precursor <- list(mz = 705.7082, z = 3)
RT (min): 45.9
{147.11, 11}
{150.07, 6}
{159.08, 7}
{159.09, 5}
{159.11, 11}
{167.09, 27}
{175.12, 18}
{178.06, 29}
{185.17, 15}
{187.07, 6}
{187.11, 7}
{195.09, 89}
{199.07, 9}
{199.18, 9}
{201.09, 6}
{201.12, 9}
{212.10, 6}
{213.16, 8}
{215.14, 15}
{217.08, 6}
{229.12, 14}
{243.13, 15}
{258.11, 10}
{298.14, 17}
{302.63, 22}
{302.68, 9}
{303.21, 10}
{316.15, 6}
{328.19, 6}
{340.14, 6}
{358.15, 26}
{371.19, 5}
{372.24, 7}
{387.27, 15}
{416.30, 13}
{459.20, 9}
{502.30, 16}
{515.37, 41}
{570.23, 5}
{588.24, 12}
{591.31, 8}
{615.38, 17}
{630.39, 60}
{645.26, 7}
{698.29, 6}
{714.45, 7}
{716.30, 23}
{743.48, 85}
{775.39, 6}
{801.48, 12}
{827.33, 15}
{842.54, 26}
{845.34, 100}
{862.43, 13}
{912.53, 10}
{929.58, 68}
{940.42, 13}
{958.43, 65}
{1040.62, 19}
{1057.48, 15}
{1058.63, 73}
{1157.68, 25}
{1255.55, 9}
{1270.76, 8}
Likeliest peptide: GHYTEGAELVESVLDVIRK [firm]
Chemical formula: C93H151N25O31
Calculated mass: 2114.1008 Da
Intensity explained: 82%
Cleavages seen: 17 of 18
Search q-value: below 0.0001
Observed mass: 2114.103 Da
Order not fixed by the main ion series: G1-H2
Explained peaks: y1+ 147.11, internal EG-CO 159.08, internal SV-CO 159.11, a2+ 167.09, internal LV-CO 185.17, internal EG 187.07, internal SV 187.11, b2+ 195.09, internal ES-H2O 199.07, internal AE 201.09, internal VE-CO 201.12, internal LV 213.16, internal EL-CO 215.14, internal ES 217.08, internal VE 229.12, internal EL 243.13, internal EGA 258.11, internal VES-H2O 298.14, y2+ 303.21, internal VES 316.15, internal VLD 328.19, b3-H2O+ 340.14, b3+ 358.15, internal GAEL 371.19, y6++ 372.24, y3+ 416.30, b4+ 459.20, y4+ 515.37, b5-H2O+ 570.23, b5+ 588.24, y5+ 630.39, b6+ 645.26, b7-H2O+ 698.29, b7+ 716.30, y6+ 743.48, b8-H2O+ 827.33, y7+ 842.54, b8+ 845.34, y8+ 929.58, b9-H2O+ 940.42, b9+ 958.43, b10+ 1057.48, y9+ 1058.63, y10+ 1157.68, b12-H2O+ 1255.55, y11+ 1270.76

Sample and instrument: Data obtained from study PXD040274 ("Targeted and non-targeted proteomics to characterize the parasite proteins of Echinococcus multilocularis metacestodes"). Origin (species): Echinococcus multilocularis. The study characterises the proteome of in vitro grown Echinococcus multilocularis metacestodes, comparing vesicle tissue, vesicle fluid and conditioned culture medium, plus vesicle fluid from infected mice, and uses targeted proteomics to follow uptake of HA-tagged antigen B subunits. Experimental condition: material: metacestode vesicle tissue; method: nanoLC C18, Q Exactive, data-dependent label-free. Digest: trypsin. Fragment ions were generated by HCD.